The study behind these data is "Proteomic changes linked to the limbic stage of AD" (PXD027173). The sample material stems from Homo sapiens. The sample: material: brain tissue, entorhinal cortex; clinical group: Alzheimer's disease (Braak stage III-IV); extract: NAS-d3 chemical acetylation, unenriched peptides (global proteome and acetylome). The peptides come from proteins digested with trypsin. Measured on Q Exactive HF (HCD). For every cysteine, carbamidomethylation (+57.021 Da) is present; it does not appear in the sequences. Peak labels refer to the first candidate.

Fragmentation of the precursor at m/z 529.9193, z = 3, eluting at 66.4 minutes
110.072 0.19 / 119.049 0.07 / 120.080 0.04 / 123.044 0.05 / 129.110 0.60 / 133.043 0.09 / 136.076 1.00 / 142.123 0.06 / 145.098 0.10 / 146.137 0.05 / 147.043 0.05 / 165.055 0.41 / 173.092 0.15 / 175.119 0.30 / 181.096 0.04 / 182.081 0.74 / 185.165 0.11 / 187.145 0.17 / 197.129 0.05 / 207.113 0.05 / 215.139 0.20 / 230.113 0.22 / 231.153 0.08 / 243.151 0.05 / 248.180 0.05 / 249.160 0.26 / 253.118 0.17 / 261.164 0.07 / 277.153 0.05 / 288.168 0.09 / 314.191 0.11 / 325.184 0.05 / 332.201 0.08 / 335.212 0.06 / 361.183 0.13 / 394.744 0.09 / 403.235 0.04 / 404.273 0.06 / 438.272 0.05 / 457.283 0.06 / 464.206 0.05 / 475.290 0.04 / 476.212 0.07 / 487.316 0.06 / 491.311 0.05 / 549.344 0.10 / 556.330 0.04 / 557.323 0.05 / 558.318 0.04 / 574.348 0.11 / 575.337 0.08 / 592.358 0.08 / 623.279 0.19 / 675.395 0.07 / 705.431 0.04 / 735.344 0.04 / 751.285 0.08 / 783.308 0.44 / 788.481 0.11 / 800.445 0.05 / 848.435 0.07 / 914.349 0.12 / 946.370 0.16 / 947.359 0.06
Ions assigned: y1 +R (175.119); y4 +SSD (464.206); y7 +GDD (751.285); y8 +Y (914.349); b4 (325.184); b5 +I (438.272); b6 +H (575.337); b6^2 (288.168); y11-18^2 (623.279); b6-18 (557.323); immonium H (110.072); immonium Y (136.076)
Candidates, best first:
1) PGGIIHVYGDDSSDR	99%
Modified residues: none; Error: +2.2 ppm; Explained intensity: 26%; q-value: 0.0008; Source protein: C-Jun-amino-terminal kinase-interacting protein 3 (MAPK8IP3, Q9UPT6); Observed mass: 1586.736 Da; Residues whose order the peaks leave open: P1-I4, G9-D11, S12-D14